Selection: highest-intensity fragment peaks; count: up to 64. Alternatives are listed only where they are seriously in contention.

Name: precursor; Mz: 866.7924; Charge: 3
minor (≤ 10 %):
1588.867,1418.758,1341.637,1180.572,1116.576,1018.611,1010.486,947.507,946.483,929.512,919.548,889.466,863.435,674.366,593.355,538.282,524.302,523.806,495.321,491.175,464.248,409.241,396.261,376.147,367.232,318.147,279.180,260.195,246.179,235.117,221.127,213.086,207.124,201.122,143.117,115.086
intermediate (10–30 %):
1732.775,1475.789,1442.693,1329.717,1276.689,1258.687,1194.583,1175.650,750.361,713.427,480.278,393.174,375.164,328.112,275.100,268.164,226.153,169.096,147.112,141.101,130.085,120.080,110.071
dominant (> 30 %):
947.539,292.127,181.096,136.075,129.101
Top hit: KPAVVFAPHVETAAGLM[Oxidation]LPDDYIK (confident)
Elemental formula: C120H188N28O34S
Calculated monoisotopic mass: 2597.3563 Da
Bond coverage: 17 of 23
Precursor neutral mass: 2597.355 Da
Order taken from the database: K1-P2, A3-V4, F6-A7, P8-H9, P19-D20, D21-Y22
Peak labels:
m/z 110.071: imm. H
m/z 120.080: imm. F
m/z 129.101: y1-H2O
m/z 130.085: y1-NH3
m/z 136.075: imm. Y
m/z 141.101: int(PA-CO)
m/z 147.112: y1
m/z 169.096: int(PA)
m/z 207.124: int(PH-CO)
m/z 213.086: int(PD)
m/z 226.153: b2
m/z 235.117: int(PH)
m/z 260.195: y2
m/z 268.164: int(PAV)
m/z 279.180: b3-H2O
m/z 318.147: y5-H2O^2
m/z 328.112: int(PDD)
m/z 367.232: int(PAVV)
m/z 396.261: b4
m/z 491.175: int(PDDY)
m/z 495.321: b5
m/z 523.806: b10^2
m/z 538.282: y4
m/z 674.366: b13^2
m/z 713.427: b7
m/z 750.361: y6
m/z 863.435: y7
m/z 919.548: a9
m/z 946.483: y8-CH4SO
m/z 947.539: b9
m/z 1010.486: y8
m/z 1116.576: y10-CH4SO
m/z 1175.650: b11
m/z 1180.572: y10
m/z 1258.687: b12-H2O
m/z 1276.689: b12
m/z 1329.717: b13-H2O
m/z 1418.758: b14
m/z 1475.789: b15
m/z 1588.867: b16

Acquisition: Proteins were digested with trypsin. Instrument of acquisition: Q Exactive. Multiply charged fragments may be listed at their singly charged m/z, since the data were charge-deconvoluted.